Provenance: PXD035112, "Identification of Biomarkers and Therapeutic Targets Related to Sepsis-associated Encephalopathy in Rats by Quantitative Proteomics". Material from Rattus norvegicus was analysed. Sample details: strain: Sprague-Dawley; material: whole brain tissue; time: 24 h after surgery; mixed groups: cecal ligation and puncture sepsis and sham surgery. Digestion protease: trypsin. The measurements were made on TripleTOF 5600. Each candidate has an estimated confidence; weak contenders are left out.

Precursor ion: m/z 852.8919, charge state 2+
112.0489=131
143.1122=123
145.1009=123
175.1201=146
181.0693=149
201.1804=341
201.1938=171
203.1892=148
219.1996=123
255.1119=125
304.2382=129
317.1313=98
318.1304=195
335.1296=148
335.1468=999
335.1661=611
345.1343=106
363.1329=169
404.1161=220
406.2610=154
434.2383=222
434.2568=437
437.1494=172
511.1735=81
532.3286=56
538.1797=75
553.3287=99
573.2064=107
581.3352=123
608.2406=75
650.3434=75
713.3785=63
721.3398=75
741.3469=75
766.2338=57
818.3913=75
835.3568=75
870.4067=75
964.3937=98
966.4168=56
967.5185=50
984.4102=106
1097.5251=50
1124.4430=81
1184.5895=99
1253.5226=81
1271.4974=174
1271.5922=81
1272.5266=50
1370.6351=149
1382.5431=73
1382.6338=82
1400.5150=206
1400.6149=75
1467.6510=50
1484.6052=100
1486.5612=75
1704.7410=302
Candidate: [iTRAQ8plex]-EFC[Carbamidomethyl]ENLSADC[Carbamidomethyl]R, 99%
Modified residues: an iTRAQ 8-plex tag on the N-terminus, carbamidomethylation on C3 and carbamidomethylation on C10
Theoretical neutral mass: 1703.7550 Da
Precursor mass error: +8.3 ppm
Share of listed intensity explained: 37%
Backbone bonds with an ion: 8 of 10
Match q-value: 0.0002
Species: Rattus norvegicus
Labelled peaks:
m/z 335.15: y2
m/z 434.26: b1
m/z 1271.50: y10
m/z 437.15: internal FC[Carbamidomethyl]E
m/z 406.26: a1
m/z 1370.64: b9
m/z 175.12: y1
m/z 581.34: b2
m/z 553.33: a2
m/z 1124.44: y9
m/z 1253.52: y10-H2O
m/z 741.35: b3
m/z 608.24: y5
m/z 721.34: y6
m/z 835.36: y7
m/z 870.41: b4
m/z 966.42: b5-H2O
m/z 1097.53: b6